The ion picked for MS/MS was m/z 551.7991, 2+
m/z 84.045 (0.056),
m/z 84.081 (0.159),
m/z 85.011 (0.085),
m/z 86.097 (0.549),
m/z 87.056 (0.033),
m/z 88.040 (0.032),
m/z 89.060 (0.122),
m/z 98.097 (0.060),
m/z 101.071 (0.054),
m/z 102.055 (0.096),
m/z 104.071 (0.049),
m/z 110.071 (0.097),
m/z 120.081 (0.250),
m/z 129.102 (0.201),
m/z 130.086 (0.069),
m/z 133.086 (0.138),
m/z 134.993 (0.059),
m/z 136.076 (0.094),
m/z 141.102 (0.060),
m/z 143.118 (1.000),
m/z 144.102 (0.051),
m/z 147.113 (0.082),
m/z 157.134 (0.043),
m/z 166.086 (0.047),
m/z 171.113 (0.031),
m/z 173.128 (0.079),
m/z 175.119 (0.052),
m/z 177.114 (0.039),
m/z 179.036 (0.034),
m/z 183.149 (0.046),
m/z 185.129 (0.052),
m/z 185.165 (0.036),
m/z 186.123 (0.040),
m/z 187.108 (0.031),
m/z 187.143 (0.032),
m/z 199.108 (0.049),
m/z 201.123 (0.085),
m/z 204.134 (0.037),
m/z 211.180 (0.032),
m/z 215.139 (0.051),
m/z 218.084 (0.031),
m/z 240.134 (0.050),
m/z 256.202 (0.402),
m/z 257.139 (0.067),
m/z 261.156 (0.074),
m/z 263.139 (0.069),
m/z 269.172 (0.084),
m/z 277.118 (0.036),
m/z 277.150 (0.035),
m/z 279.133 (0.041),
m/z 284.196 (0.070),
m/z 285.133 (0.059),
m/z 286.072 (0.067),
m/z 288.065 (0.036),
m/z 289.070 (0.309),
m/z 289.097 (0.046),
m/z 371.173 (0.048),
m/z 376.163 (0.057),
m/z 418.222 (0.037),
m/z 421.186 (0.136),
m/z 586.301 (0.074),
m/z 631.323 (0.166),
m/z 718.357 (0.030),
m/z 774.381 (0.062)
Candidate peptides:
1) [Carbamidomethyl]-LLTSPMEVR (prob. 45%)
2) none of these (prob. 55%)
Matched peaks:
imm. E-H2O: 84.045
imm. L/I: 86.097
imm. E: 102.055
a1: 143.118
b1: 171.113
y1: 175.119
a2: 256.202
b2: 284.196
y5: 631.323
y6: 718.357

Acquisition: Runs compare knockout and wild-type samples across two acquisition batches. The later batch pairs liver and lung samples from individual knockout and wild-type animals; the earlier batch splits samples into H and L groups. Sample details: genotype: wild type; material: lung. Proteins were cut into peptides with trypsin. The spectra were recorded with HCD fragmentation.